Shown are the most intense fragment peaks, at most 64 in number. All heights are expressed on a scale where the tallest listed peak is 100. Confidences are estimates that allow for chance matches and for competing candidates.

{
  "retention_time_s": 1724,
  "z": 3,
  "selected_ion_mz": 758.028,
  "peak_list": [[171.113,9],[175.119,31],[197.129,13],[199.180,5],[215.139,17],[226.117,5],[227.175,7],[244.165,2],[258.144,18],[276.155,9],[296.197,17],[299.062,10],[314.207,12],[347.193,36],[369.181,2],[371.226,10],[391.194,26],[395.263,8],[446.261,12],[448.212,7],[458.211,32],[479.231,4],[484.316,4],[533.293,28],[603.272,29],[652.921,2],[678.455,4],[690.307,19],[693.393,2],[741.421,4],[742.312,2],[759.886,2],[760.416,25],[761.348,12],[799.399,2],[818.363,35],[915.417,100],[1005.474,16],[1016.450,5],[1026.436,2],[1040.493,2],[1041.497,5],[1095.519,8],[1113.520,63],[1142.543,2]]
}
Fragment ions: y1 = 175.119 | y3 = 391.194 | y5 = 603.272 | y6 = 690.307 | y7 = 761.348 | y8 = 818.363 | y9 = 915.417 | y9++ = 458.211 | y11 = 1113.520 | b3 = 371.226 | b7 = 799.399 | y11-H2O = 1095.519 | b10-H2O = 1040.493 | b10-NH3 = 1041.497 | b11-NH3 = 1142.543 | a2 = 215.139 | int PGA = 226.117
Hits:
1) EIKNENATASTPTPGASPDSER | confident
Mods: none | Formula: C92H150N28O39 | Explained intensity: 60% | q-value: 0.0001 | Measured neutral mass: 2271.062 Da

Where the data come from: Origin (species): Arabidopsis thaliana. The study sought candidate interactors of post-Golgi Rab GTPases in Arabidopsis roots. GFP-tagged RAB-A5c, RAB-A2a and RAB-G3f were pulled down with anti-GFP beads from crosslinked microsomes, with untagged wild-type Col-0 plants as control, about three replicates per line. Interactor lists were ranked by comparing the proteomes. The peptides come from proteins digested with trypsin. MS used: Q Exactive.